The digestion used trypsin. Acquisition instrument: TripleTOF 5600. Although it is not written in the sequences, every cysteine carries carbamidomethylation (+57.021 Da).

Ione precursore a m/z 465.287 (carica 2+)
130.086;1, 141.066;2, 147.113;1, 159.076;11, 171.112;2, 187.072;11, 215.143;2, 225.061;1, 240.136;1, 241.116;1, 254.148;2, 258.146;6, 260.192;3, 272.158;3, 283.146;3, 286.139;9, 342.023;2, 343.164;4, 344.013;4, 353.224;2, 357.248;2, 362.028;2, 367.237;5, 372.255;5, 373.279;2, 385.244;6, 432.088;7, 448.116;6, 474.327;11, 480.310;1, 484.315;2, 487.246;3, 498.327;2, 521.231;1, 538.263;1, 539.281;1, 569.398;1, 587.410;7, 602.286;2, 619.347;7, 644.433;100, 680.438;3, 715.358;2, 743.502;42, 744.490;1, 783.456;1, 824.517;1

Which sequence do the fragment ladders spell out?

The precursor, m/z 465.287 with charge state 2+, has neutral mass 928.559 Da.

The y series is read from the C-terminus and starts from water plus a proton (19.018):
y1 147.113: +128.095 = K
y2 260.192: +113.079 = L/I
y3 373.279: +113.087 = L/I
y4 474.327: +101.048 = T
y5 587.410: +113.083 = L/I
y6 644.433: +57.023 = G
y7 743.502: +99.069 = V
From the end of the y ladder to the whole peptide (MH+): 186.06 = a gap (could be W, or A + D, or E + G, in either order)

b ladder, read from the N-terminal end, beginning with a proton (1.007):
b(n) 187.072: +186.065 = a gap (could be W, or A + D, or E + G, in either order)
b(n) 286.139: +99.067 = V
b(n) 343.164: +57.025 = G
b(n) 783.456: +440.292 = a stretch of undetermined residues
Step from the last b ion to MH+ less water: 128.10 = K

From these steps alone: [gap 186.065]VGLTLLK. Read L as L or I.

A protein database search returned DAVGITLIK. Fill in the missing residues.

Gap 186.065 -> DA (186.064)
Total: 928.559 Da calculated, 928.559 Da from the precursor.

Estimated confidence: almost certain, 99%
Labelled peaks:
y1 +K: 147.11
y2 +I: 260.19
y3 +L: 373.28
y4 +T: 474.33
y5 +I: 587.41
y6 +G: 644.43
y7 +V: 743.50
y7++: 372.26
b2 +DA: 187.07
b3 +V: 286.14
b4 +G: 343.16
b8: 783.46
y1-NH3: 130.09
y5-H2O: 569.40
b6-H2O: 539.28
a2: 159.08
a3: 258.15
int. AV: 171.11
int. GIT-H2O: 254.15
int. GIT: 272.16
int. GITL: 385.24